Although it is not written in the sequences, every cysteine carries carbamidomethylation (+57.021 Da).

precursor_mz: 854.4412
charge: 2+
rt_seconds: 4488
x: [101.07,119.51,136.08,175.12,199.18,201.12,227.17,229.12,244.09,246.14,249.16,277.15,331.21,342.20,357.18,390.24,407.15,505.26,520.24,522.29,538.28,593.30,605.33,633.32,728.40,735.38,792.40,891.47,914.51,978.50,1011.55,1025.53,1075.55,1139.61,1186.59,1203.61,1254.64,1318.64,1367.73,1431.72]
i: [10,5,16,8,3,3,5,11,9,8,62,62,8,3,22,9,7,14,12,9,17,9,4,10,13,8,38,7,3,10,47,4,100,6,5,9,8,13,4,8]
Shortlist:
#1 YILDQPSVGGSM[Oxidation]IGVR (almost certain)
PTMs: oxidation on M12
Elemental formula: C74H122N20O24S
Calculated monoisotopic mass: 1706.8662 Da
Precursor error: +1.0 ppm
Backbone bonds with an ion: 10 of 15
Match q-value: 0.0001
Protein: NADP-dependent oxidoreductase domain-containing protein (Mp_7g03590, A0AAF6BVT6)
Position in protein: 331-346
Marked peaks:
1075.55: y11
249.16: a2
277.15: b2
1011.55: y11-CH4SO
792.40: y8
357.18: int. LDQ
538.28: y11++
136.08: Imm-Y
505.26: b4
1318.64: y13
728.40: y8-CH4SO
229.12: int. LD
101.07: Imm-Q
978.50: y10
633.32: b5
390.24: b3
593.30: y12-H2O++
244.09: int. DQ
1203.61: y12
1254.64: y13-CH4SO
1431.72: y14
331.21: y3
175.12: y1
735.38: y7
891.47: y9
1139.61: y12-CH4SO
1186.59: y12-NH3
227.17: int. IL
1367.73: y14-CH4SO
605.33: a5
199.18: int. IL-CO
201.12: int. LD-CO
342.20: int. ILD

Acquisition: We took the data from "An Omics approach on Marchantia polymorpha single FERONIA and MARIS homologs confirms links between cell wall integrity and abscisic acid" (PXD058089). Source organism: Marchantia polymorpha. Conditions of this sample: run type: fraction series; material: thallus with rhizoids; pooled conditions: Tak-1, Tak-2, Mpfer-1, Mpmri-1; extract: strong cation exchange fractionation; fraction: SCX fraction 7. Protease for the digest: trypsin. The peptide ions were fragmented by HCD; the mass spectrometer was Q Exactive Plus.